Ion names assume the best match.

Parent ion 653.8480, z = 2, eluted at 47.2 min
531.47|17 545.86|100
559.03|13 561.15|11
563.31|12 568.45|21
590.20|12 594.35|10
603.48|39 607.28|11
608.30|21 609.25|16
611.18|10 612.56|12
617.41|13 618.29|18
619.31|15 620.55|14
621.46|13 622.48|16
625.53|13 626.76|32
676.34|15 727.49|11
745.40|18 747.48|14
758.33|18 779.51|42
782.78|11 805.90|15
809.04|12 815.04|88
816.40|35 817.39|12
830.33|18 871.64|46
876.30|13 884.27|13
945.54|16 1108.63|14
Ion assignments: [(603.48, "y11^2"), (816.40, "y8"), (745.40, "y7"), (945.54, "y9"), (1108.63, "y10"), (817.39, "y8 13C")]
Best match: TPYEAELIATAK, probability 90%
Mods: none | Chemical formula: C59H95N13O20 | Monoisotopic mass: 1305.6816 Da | Error: -0.1 ppm | Share of listed intensity explained: 16% | Bonds covered: 5 of 11 | Taxon: Trypanosoma cruzi | Measured neutral mass: 1305.681 Da | Stretches of unproven order: E6-K12

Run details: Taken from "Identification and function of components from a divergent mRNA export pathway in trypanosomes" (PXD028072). Organism: Trypanosoma cruzi Dm28c. The sample: strain: Dm28c; genotype: wild type. Protease: trypsin. MS instrument: LTQ Orbitrap XL ETD. The fragment scans are low resolution (about ±0.5 m/z).